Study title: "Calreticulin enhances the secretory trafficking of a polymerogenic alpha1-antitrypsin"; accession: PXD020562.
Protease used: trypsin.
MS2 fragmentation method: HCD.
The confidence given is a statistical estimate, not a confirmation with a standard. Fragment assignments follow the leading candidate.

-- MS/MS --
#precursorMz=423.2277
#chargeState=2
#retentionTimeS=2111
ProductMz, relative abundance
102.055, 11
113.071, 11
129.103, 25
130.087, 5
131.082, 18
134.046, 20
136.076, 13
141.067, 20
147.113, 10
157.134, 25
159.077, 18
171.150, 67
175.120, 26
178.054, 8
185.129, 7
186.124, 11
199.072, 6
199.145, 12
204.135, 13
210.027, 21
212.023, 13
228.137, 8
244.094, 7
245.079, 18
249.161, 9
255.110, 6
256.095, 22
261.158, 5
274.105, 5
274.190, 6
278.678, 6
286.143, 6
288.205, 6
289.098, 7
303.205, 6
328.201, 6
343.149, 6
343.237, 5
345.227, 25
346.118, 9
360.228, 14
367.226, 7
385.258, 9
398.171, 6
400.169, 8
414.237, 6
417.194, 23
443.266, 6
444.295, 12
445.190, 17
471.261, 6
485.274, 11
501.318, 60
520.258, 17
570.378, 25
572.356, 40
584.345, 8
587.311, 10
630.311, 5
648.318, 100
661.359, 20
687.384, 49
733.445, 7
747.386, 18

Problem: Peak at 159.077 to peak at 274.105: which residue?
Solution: The step is 115.028; aspartate (D) has residue mass 115.027 and matches it.

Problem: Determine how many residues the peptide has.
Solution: It has 9 residues.

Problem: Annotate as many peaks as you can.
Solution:
y1 +R	175.120
y2 +V	274.190
y3 +A	345.227
y4 +V	444.295
y5 +G	501.318
y6 +A	572.356
y7 +D	687.384
b2 +GT	159.077
b3 +D	274.105
y3-NH3	328.201
b2-H2O	141.067
b3-H2O	256.095
a2	131.082
int AGV	228.137
int DAG	244.094

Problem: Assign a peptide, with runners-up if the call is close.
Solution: GTDAGVAVR - 99%

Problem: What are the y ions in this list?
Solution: y1, y2, y3, y4, y5, y6 and y7.

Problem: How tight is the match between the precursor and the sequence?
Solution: Theoretical m/z 423.2274; mass error +0.7 ppm.